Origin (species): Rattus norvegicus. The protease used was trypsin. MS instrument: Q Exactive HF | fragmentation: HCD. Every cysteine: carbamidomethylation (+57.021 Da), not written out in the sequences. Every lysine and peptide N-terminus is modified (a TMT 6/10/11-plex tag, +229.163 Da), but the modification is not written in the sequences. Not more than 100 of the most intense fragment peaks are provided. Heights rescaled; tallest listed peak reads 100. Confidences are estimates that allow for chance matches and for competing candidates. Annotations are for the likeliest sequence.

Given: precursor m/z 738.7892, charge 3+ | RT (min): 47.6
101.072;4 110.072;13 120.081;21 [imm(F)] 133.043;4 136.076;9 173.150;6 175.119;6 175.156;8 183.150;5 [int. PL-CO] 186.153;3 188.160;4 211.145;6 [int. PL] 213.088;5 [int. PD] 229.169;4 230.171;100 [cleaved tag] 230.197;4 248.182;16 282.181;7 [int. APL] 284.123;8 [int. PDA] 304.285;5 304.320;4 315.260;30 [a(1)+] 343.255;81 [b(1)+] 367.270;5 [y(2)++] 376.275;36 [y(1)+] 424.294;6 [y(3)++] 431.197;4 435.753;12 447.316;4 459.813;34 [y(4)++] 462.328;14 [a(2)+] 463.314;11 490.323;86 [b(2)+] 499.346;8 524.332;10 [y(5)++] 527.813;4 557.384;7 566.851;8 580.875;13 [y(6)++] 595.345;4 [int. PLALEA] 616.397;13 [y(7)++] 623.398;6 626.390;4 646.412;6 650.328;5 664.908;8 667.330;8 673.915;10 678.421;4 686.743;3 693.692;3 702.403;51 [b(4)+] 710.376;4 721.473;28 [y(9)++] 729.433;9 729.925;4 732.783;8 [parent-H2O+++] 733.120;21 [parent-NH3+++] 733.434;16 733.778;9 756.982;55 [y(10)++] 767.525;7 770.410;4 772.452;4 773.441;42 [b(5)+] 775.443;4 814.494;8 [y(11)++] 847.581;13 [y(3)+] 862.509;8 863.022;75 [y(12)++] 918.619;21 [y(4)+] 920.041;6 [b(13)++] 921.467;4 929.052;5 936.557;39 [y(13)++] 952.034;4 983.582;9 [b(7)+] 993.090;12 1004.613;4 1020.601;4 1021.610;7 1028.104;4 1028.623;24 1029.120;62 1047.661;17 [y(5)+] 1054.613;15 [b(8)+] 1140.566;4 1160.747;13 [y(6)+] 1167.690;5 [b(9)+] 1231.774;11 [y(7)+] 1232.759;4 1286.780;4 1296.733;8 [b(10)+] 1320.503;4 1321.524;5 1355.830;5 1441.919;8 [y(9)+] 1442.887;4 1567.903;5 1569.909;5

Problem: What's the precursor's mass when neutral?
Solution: The m/z less the proton mass (1.00728), all multiplied by 3, is 2213.346 Da.

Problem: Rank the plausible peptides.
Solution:
1) LFPDAPLALEANKK	99%